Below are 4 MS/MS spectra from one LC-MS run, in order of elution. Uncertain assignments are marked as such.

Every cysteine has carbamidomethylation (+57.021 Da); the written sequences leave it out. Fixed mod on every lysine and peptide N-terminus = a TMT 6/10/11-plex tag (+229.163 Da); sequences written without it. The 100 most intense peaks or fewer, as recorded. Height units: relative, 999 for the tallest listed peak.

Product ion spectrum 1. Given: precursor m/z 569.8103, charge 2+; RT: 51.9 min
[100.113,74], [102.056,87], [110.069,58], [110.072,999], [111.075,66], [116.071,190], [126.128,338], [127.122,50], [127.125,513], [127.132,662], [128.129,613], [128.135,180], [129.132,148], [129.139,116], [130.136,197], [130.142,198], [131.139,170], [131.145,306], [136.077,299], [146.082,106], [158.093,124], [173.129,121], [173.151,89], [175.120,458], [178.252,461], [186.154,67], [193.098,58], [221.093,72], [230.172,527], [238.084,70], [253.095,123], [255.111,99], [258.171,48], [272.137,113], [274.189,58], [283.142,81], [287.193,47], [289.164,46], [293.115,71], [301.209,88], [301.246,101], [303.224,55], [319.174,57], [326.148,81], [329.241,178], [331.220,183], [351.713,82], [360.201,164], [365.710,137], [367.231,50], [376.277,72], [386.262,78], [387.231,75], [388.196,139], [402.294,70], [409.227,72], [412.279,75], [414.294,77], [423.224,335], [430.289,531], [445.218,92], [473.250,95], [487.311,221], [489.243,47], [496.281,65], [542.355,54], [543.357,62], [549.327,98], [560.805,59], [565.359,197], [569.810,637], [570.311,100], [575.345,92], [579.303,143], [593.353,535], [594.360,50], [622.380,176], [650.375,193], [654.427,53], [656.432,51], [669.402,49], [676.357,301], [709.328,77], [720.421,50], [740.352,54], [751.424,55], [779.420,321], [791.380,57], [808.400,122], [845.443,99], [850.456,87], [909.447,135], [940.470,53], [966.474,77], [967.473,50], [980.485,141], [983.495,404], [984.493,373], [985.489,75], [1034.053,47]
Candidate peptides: {"TVGYEANR": "99%"}
Chemical formula: C46[13C]4H80N13[15N]O16; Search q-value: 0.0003; Precursor neutral mass: 1137.606 Da
Fragment annotation: y1 = 175.120, y2 = 289.164, y3 = 360.201, y4 = 489.243, y6 = 709.328, y7 = 808.400, b1 = 331.220, b2 = 430.289, b3 = 487.311, b4 = 650.375, b5 = 779.420, b6 = 850.456, y1-NH3 = 158.093, y2-NH3 = 272.137, y7-NH3 = 791.380, b2-H2O = 412.279, a1 = 303.224, a2 = 402.294, a4 = 622.380, a5 = 751.424, parent-H2O(2+) = 560.805, parent(2+) = 569.810, immonium E = 102.056, immonium Y = 136.077, intact tag = 230.172, tag reporter = 126.128, tag reporter = 127.122, tag reporter = 127.125, tag reporter = 127.132, tag reporter = 128.129, tag reporter = 128.135, tag reporter = 129.132, tag reporter = 129.139, tag reporter = 130.136, tag reporter = 130.142, tag reporter = 131.139, tag reporter = 131.145, parent(2+) iso1 = 570.311

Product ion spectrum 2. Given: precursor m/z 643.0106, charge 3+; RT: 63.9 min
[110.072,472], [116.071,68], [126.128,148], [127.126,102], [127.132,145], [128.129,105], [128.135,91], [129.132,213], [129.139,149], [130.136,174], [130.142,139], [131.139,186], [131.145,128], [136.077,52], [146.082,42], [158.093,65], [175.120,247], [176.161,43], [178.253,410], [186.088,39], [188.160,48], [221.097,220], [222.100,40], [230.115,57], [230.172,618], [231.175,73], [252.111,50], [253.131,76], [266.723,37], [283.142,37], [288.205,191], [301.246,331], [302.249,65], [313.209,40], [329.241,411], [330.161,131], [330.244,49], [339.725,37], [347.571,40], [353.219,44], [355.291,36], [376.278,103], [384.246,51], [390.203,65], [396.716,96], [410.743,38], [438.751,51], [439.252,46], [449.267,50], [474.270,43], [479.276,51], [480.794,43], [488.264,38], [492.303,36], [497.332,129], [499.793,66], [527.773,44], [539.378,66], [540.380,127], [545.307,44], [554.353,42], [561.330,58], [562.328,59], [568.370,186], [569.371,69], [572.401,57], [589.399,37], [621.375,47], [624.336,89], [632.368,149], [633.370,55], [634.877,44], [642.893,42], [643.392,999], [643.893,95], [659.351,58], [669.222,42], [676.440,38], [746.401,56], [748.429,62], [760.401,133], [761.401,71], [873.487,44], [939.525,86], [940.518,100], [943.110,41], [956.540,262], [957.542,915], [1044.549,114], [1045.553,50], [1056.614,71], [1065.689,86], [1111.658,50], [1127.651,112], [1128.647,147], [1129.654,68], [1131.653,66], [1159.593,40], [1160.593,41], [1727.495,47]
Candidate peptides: {"M(+15.99)ALAHNGNLTNAGELR": "99%"}
Chemical formula: C77[13C]4H136N25[15N]O26S; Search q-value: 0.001; Precursor neutral mass: 1926.010 Da
Fragment annotation: y1 = 175.120, y2 = 288.205, y4 = 474.270, y5 = 545.307, y6 = 659.351, y7 = 760.401, y8 = 873.487, y10 = 1044.549, b3 = 561.330, b4 = 632.368, b8(2+) = 527.773, y1-NH3 = 158.093, b2-CH4SO = 384.246, b3-CH4SO = 497.332, b4-CH4SO = 568.370, immonium H = 110.072, intact tag = 230.172, tag reporter = 126.128, tag reporter = 127.126, tag reporter = 127.132, tag reporter = 128.129, tag reporter = 128.135, tag reporter = 129.132, tag reporter = 129.139, tag reporter = 130.136, tag reporter = 130.142, tag reporter = 131.139, tag reporter = 131.145, intact tag iso1 = 231.175, b4-CH4SO iso1 = 569.371, b4 iso1 = 633.370, y7 iso1 = 761.401, y10 iso1 = 1045.553

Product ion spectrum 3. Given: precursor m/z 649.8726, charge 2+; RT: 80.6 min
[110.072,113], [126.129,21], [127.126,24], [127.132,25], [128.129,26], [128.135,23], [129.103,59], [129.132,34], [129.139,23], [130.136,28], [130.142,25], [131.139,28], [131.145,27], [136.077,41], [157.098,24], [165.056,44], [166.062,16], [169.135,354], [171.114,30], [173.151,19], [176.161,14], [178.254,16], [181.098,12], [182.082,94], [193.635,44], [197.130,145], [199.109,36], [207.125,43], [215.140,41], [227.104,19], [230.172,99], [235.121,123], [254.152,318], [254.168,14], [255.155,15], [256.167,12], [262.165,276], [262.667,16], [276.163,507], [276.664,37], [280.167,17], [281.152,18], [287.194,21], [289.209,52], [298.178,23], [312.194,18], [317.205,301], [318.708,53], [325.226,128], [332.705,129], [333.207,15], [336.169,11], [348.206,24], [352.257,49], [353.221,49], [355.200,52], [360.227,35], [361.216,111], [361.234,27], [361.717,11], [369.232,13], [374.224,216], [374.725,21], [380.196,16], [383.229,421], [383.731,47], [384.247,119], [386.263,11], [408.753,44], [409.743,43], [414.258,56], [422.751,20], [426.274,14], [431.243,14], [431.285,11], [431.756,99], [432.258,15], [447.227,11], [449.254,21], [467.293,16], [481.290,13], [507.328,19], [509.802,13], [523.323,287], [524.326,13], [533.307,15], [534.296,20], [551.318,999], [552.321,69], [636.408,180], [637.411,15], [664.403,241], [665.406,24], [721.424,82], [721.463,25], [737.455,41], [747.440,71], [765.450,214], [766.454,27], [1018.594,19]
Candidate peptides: {"SPHITPVGVY": "99%"}
Chemical formula: C58[13C]4H96N13[15N]O16; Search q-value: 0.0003; Precursor neutral mass: 1297.731 Da
Fragment annotation: y1 = 182.082, y2 = 281.152, y5 = 534.296, b1 = 317.205, b2 = 414.258, b3 = 551.318, b4 = 664.403, b5 = 765.450, b5(2+) = 383.229, b6(2+) = 431.756, b7(2+) = 481.290, b8 = 1018.594, b8(2+) = 509.802, b3-H2O = 533.307, b5-H2O = 747.440, b5-H2O(2+) = 374.224, b6-H2O(2+) = 422.751, a1 = 289.209, a2 = 386.263, a3 = 523.323, a4 = 636.408, a5 = 737.455, internal-VG-CO = 129.103, internal-VG = 157.098, internal-PV-CO = 169.135, internal-TP-CO = 171.114, internal-TP-H2O = 181.098, internal-PV = 197.130, internal-TP = 199.109, internal-PH-CO = 207.125, internal-IT = 215.140, internal-PH = 235.121, internal-PVG = 254.152, internal-VGV = 256.167, internal-TPV-H2O = 280.167, internal-TPV = 298.178, internal-ITP = 312.194, internal-PHI = 348.206, internal-PVGV = 353.221, internal-TPVG = 355.200, internal-PHIT = 449.254, immonium H = 110.072, immonium Y = 136.077, intact tag = 230.172, tag reporter = 126.129, tag reporter = 127.126, tag reporter = 127.132, tag reporter = 128.129, tag reporter = 128.135, tag reporter = 129.132, tag reporter = 129.139, tag reporter = 130.136, tag reporter = 130.142, tag reporter = 131.139, tag reporter = 131.145, internal-PVG iso1 = 255.155, b5-H2O(2+) iso1 = 374.725, b5(2+) iso1 = 383.731, b6(2+) iso1 = 432.258, a3 iso1 = 524.326, b3 iso1 = 552.321, a4 iso1 = 637.411, b4 iso1 = 665.406, b5 iso1 = 766.454

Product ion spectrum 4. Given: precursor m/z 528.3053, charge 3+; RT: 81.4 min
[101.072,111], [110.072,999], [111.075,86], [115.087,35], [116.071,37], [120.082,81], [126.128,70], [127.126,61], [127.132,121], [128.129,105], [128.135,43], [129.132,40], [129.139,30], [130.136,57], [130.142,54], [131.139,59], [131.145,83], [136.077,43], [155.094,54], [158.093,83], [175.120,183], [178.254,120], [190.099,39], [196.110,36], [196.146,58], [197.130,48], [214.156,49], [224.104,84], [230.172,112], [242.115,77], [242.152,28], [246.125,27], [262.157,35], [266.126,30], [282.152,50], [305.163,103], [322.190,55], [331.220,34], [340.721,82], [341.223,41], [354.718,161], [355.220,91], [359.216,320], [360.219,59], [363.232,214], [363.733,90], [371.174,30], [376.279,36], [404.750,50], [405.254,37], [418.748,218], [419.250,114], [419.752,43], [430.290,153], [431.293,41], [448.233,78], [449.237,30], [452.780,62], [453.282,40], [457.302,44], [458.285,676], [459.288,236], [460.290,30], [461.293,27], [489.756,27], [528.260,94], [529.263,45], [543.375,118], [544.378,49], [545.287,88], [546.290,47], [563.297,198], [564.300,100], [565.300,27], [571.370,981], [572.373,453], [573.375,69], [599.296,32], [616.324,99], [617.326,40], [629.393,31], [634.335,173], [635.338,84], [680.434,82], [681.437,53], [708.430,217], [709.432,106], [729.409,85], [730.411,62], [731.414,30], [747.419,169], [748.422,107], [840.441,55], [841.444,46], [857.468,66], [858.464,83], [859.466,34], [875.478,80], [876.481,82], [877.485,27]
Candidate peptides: {"EVLHQLAP(+15.99)QFR": "70%", "anything else": "30%"}
Precursor neutral mass: 1581.894 Da
Fragment annotation: y1 = 175.120, y2 = 322.190, y4 = 563.297, y4(2+) = 282.152, y5 = 634.335, y6 = 747.419, y7 = 875.478, b1 = 359.216, b2 = 458.285, b3 = 571.370, b4 = 708.430, b4(2+) = 354.718, b5(2+) = 418.748, y1-NH3 = 158.093, y2-NH3 = 305.163, y4-H2O = 545.287, a1 = 331.220, a2 = 430.290, a3 = 543.375, a4 = 680.434, internal-QL-CO = 214.156, internal-P(+15.99)Q = 242.115, internal-QL = 242.152, internal-HQ = 266.126, immonium Q = 101.072, immonium H = 110.072, immonium F = 120.082, intact tag = 230.172, tag reporter = 126.128, tag reporter = 127.126, tag reporter = 127.132, tag reporter = 128.129, tag reporter = 128.135, tag reporter = 129.132, tag reporter = 129.139, tag reporter = 130.136, tag reporter = 130.142, tag reporter = 131.139, tag reporter = 131.145, immonium H iso1 = 111.075, b4(2+) iso1 = 355.220, b1 iso1 = 360.219, b5(2+) iso1 = 419.250, b5(2+) iso2 = 419.752, a2 iso1 = 431.293, b2 iso1 = 459.288, b2 iso2 = 460.290, a3 iso1 = 544.378, y4-H2O iso1 = 546.290, y4 iso1 = 564.300, y4 iso2 = 565.300, b3 iso1 = 572.373, b3 iso2 = 573.375, y5 iso1 = 635.338, a4 iso1 = 681.437, b4 iso1 = 709.432, y6 iso1 = 748.422, y7 iso1 = 876.481, y7 iso2 = 877.485

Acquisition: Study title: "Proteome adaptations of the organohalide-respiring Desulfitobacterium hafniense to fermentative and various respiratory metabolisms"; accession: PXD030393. Sample source (organism): Desulfitobacterium hafniense DCB-2. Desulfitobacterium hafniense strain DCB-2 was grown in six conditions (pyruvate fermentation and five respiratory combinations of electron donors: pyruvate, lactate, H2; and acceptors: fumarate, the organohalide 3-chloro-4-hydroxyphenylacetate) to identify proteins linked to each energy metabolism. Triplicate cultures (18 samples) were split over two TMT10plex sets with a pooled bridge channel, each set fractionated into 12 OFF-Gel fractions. Experimental condition: strain: DCB-2; material: cells; extract: OFF-Gel peptide fraction; fraction: 09. Digestion was done with trypsin. Data were collected with HCD fragmentation on Orbitrap Fusion Lumos.